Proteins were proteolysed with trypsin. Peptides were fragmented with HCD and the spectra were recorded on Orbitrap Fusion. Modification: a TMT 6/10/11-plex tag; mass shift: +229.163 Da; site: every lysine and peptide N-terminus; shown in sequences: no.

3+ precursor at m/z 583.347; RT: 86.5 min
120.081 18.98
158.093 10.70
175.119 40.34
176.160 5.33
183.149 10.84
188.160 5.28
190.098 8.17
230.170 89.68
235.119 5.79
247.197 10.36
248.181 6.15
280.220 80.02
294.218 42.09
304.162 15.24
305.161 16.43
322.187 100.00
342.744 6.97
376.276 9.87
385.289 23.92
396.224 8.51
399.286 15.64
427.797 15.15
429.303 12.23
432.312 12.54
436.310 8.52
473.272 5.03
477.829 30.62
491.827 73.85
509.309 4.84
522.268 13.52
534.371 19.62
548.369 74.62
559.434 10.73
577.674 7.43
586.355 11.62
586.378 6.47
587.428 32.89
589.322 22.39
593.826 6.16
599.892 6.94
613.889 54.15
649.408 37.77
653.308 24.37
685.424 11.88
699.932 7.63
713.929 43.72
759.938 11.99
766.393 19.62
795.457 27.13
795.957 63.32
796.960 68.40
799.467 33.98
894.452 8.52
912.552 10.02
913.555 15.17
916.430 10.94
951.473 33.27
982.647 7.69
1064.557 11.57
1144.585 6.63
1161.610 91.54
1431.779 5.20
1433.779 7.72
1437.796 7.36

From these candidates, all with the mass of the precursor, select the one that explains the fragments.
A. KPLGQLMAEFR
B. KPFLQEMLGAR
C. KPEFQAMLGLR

Answer: A
Matching the b and y ions to the spectrum gives 20 for A, 6 for B and 6 for C.

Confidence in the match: 99%
Matched peaks:
175.12: y1
322.19: y2
522.27: y4
653.31: y5
766.39: y6
894.45: y7
951.47: y8
1064.56: y9
1161.61: y10
587.43: b1
294.22: b1^2+
342.74: b2^2+
399.29: b3^2+
427.80: b4^2+
982.65: b5
491.83: b5^2+
548.37: b6^2+
613.89: b7^2+
649.41: b8^2+
713.93: b9^2+
158.09: y1-NH3
305.16: y2-NH3
1144.59: y10-NH3
559.43: a1
577.67: precursor-NH3^3+
396.22: int(PLGQ)
509.31: int(PLGQL)
120.08: imm. F
230.17: cleaved tag